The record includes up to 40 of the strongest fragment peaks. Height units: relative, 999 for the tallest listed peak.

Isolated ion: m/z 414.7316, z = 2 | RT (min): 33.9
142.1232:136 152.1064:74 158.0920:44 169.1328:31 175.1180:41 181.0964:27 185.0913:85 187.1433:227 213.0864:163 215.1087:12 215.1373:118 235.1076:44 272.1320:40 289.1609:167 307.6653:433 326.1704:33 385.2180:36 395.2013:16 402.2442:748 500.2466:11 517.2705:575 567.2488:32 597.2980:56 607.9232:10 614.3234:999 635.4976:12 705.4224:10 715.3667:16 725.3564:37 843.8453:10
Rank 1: LTPDLGGR
Confidence in the match: secure, 99%
Precursor error: -1.8 ppm
Matched intensity: 89%
Backbone bonds with an ion: 6 of 7
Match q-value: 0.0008
Source protein: Alpha,alpha-trehalose-phosphate synthase [UDP-forming] 5 (TPS5, O23617)
Protein's organism: Arabidopsis thaliana
Termini: one end was not made by the enzyme
Residues whose order the peaks leave open: none
Annotation: 175.1180 (y1); 289.1609 (y3); 402.2442 (y4); 517.2705 (y5); 614.3234 (y6); 307.6653 (y6²⁺); 715.3667 (y7); 215.1373 (b2); 158.0920 (y1-NH3); 272.1320 (y3-NH3); 385.2180 (y4-NH3); 500.2466 (y5-NH3); 597.2980 (y6-NH3); 187.1433 (a2); 185.0913 (int(PD-CO)); 213.0864 (int(PD)); 326.1704 (int(PDL))

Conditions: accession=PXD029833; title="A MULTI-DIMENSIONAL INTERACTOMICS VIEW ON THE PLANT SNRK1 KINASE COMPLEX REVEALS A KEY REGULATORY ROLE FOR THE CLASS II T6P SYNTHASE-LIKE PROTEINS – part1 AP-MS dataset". Derived from Arabidopsis thaliana. The digestion used trypsin.